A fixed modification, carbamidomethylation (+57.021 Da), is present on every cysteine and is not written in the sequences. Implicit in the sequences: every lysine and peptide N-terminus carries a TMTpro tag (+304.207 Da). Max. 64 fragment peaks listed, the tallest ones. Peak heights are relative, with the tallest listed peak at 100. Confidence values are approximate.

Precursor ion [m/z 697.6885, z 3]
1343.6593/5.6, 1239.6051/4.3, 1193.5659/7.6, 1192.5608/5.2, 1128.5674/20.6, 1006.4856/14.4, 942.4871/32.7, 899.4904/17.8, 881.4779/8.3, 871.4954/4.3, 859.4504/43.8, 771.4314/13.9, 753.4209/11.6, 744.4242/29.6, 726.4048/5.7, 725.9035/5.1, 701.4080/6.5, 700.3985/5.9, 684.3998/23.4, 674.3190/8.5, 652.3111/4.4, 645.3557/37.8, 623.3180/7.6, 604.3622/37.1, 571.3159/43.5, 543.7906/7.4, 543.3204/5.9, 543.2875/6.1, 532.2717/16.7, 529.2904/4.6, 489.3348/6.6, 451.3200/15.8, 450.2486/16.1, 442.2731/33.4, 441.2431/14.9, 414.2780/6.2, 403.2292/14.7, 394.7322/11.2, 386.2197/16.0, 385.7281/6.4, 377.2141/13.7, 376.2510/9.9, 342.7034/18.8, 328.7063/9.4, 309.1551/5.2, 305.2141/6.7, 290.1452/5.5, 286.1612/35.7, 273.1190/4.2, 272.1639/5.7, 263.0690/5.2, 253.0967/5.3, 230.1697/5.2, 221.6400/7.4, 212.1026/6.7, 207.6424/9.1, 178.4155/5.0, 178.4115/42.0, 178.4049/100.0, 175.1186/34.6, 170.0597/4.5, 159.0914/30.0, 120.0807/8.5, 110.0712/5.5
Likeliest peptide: HELSQWM[+15.9949]DVLEIDR
Assignment confidence: 99%
Formula: C85[13C]7H144N22[15N]2O29S
Calculated mass: 2090.0427 Da
Bonds covered: 13 of 13
Protein's organism: Homo sapiens
Stretches of unproven order: none
Annotated peaks: 175.1186 y1+; 290.1452 y2+; 403.2292 y3+; 532.2717 y4+; 645.3557 y5+; 744.4242 y6+; 859.4504 y7+; 1006.4856 y8+; 1192.5608 y9+; 442.2731 b1+; 221.6400 b1++; 571.3159 b2+; 286.1612 b2++; 684.3998 b3+; 342.7034 b3++; 771.4314 b4+; 386.2197 b4++; 899.4904 b5+; 450.2486 b5++; 543.2875 b6++; 674.3190 b8++; 273.1190 y2-NH3+; 942.4871 y8-CH4SO+; 1128.5674 y9-CH4SO+; 1343.6593 y11-CH4SO+; 753.4209 b4-H2O+; 377.2141 b4-H2O++; 881.4779 b5-H2O+; 441.2431 b5-H2O++; 414.2780 a1+; 543.3204 a2+; 871.4954 a5+; 263.0690 internal M[+15.9949]D; 110.0712 immonium H; 159.0914 immonium W; 305.2141 whole tag; 543.7906 b6++ isotope; 1193.5659 y9+ isotope

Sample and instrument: The specimen is from Homo sapiens. Proteolysis was carried out with trypsin. The mass spectrometer used was Orbitrap Fusion Lumos, with HCD as the fragmentation method.